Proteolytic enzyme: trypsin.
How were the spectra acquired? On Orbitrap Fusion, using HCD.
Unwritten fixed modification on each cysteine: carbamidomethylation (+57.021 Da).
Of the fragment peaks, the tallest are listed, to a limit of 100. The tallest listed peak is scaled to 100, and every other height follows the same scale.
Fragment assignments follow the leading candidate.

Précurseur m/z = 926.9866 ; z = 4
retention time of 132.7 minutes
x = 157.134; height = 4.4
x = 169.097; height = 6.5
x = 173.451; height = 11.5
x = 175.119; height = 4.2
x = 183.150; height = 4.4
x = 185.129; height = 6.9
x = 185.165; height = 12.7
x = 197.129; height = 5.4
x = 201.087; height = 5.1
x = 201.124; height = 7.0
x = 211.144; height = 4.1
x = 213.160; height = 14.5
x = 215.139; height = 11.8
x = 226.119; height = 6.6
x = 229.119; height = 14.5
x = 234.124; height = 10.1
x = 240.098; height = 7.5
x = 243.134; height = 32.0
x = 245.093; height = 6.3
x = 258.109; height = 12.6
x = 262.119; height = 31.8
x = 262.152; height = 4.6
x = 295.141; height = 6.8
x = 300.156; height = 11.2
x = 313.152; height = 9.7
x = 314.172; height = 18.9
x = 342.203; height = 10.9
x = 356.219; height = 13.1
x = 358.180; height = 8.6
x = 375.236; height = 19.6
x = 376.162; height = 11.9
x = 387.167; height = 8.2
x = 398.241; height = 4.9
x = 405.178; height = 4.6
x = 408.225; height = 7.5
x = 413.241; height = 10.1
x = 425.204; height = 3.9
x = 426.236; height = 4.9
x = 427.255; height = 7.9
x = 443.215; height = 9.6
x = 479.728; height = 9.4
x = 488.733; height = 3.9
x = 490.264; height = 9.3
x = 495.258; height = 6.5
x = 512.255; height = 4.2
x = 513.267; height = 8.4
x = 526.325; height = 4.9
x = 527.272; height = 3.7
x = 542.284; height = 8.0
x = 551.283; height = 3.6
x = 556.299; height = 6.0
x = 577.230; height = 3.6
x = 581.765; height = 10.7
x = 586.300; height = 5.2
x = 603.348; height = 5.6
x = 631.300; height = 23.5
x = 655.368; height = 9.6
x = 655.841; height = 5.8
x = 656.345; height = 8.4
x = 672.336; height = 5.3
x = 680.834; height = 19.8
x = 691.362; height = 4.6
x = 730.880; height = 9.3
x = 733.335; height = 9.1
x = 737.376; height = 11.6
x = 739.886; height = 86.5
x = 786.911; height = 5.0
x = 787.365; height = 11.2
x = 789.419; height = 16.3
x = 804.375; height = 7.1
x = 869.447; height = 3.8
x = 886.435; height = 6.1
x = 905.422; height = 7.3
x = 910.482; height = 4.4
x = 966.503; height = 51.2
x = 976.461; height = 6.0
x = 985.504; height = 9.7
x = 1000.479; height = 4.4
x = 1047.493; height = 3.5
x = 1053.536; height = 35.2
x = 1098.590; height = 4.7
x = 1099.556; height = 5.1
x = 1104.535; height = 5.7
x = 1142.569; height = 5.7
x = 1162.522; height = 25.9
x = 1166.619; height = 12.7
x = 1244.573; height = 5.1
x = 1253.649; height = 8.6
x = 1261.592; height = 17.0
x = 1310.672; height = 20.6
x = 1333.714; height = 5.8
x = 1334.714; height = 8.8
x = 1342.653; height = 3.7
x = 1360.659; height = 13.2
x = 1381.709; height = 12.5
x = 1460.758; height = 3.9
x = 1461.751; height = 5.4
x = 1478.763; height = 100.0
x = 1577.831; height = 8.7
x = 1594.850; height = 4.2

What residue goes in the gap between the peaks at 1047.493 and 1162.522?
The step is 115.029; aspartate (D) has residue mass 115.027 and matches it.

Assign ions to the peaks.
175.119 (y1), 262.152 (y2), 375.236 (y3), 490.264 (y4), 603.348 (y5), 869.447 (y7), 966.503 (y8), 1053.536 (y9), 527.272 (y9²⁺), 1166.619 (y10), 1253.649 (y11), 1310.672 (y12), 655.841 (y12²⁺), 1381.709 (y13), 691.362 (y13²⁺), 1478.763 (y14), 739.886 (y14²⁺), 1577.831 (y15), 789.419 (y15²⁺), 910.482 (y17²⁺), 262.119 (b2), 376.162 (b3), 586.300 (b5), 733.335 (b6), 804.375 (b7), 905.422 (b8), 976.461 (b9), 1047.493 (b10), 1162.522 (b11), 1261.592 (b12), 1360.659 (b13), 1460.758 (y14-H2O), 730.880 (y14-H2O²⁺), 245.093 (b2-NH3), 1244.573 (b12-NH3), 1342.653 (b13-H2O), 234.124 (a2), 157.134 (int. AL-CO), 169.097 (int. PA), 183.150 (int. PL-CO), 185.129 (int. AL), 185.165 (int. VI-CO), 197.129 (int. VP), 201.087 (int. EA), 201.124 (int. SL), 211.144 (int. PL), 213.160 (int. VI), 215.139 (int. LE-CO), 226.119 (int. PAG), 229.119 (int. VE), 243.134 (int. LE), 258.109 (int. AAD), 300.156 (int. VEA), 313.152 (int. PAGS), 314.172 (int. DVV), 342.203 (int. IVE), 356.219 (int. LEI), 358.180 (int. PLM(ox)), 413.241 (int. IVEA), 426.236 (int. PAGSL), 427.255 (int. DVVI), 443.215 (int. EALE), 513.267 (int. PAGSLS), 656.345 (y12²⁺+i), 1461.751 (y14-H2O+i)

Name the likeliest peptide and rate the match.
{"NFNPLM(ox)ATAADVVIVEALEIVPAGSLSPEHLDISR": 0.99}

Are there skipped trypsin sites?
No missed cleavages.

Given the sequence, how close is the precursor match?
+1.1 ppm, based on a calculated m/z of 926.9856.